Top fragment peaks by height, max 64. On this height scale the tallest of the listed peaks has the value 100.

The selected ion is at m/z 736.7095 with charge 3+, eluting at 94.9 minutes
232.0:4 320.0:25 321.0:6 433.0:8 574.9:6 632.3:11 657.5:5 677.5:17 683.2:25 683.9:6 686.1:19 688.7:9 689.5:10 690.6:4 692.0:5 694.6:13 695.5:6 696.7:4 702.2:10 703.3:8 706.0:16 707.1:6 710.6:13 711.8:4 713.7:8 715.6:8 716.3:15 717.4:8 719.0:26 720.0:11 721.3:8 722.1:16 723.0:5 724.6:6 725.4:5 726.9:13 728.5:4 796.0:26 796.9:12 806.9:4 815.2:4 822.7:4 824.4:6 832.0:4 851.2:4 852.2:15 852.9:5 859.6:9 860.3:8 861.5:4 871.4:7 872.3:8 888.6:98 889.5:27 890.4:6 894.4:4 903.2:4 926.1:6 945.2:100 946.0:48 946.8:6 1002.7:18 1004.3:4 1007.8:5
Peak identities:
- 706.0: y6+
- 632.3: y11++
- 688.7: y12++ +I
- 796.0: y14++ +DV
- 859.6: y15++ +Q
- 888.6: y16++ +G
- 1002.7: y18++ +DL
- 683.2: b12++
- 815.2: b7-NH3+
- 320.0: b2+ or y2-H2O+
- 945.2: b8+ or y17++
- 707.1: y6+ iso1
Putative IDs:
* (cam)-FDLGQDVIDFTGHALALYR: strong, 85%
PTMs: carbamidomethylation on the N-terminus | Calculated monoisotopic mass: 2207.1011 Da | Mass error: +2.5 ppm | Matched intensity: 43% | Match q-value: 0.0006 | Measured neutral mass: 2207.107 Da | Order taken from the database: D2-L3, D6-V7, D9-G12, A14-R19

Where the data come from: The protein sample was treated with trypsin for digestion. Fragmentation mode: CID. Low-resolution MS/MS; allow 0.5 m/z on fragment masses.